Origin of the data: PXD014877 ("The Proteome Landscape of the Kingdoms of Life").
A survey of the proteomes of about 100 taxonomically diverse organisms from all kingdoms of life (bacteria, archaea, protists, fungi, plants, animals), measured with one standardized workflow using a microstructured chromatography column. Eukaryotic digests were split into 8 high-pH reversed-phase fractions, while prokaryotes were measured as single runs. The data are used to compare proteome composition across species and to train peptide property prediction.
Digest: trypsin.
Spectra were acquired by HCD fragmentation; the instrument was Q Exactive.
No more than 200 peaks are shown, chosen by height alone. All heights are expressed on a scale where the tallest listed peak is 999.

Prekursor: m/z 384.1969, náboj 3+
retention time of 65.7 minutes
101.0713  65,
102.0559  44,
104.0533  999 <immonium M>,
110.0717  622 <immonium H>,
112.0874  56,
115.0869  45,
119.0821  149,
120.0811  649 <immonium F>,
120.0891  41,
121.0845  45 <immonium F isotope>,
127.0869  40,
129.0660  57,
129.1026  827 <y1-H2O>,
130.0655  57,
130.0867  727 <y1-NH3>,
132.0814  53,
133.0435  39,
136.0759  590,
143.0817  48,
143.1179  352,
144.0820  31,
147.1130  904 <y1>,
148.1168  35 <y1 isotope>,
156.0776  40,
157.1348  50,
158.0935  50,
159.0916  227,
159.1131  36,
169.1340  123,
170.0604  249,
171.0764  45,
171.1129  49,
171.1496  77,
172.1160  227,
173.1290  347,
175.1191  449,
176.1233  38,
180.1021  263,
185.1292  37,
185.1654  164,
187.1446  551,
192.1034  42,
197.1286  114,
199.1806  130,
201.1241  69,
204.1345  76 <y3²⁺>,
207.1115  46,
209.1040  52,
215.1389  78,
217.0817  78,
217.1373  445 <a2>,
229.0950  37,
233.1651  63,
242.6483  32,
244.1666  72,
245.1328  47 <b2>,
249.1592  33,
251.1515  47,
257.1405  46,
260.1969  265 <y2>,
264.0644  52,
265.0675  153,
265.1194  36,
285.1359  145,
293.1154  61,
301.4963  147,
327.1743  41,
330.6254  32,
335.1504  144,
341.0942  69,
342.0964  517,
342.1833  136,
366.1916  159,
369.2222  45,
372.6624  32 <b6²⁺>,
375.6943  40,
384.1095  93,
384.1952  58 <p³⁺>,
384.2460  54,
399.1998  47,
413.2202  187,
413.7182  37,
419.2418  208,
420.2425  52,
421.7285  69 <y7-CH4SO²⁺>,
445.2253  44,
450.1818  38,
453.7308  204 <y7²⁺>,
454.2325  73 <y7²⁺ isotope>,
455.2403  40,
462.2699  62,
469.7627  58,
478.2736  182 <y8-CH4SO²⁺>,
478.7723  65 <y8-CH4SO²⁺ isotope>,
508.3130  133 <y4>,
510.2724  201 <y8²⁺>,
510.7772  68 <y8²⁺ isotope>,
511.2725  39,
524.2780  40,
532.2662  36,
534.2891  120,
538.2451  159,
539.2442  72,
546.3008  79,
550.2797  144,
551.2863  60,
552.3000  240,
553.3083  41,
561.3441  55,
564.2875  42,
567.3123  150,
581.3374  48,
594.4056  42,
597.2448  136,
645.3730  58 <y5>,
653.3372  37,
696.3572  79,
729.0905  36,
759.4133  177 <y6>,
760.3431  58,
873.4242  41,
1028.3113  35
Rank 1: MLM[Oxidation]NHTFIK (very high)
Theoretical neutral mass: 1149.5675 Da; Precursor mass error: +1.2 ppm; Intensity explained: 41%; Stretches of unproven order: none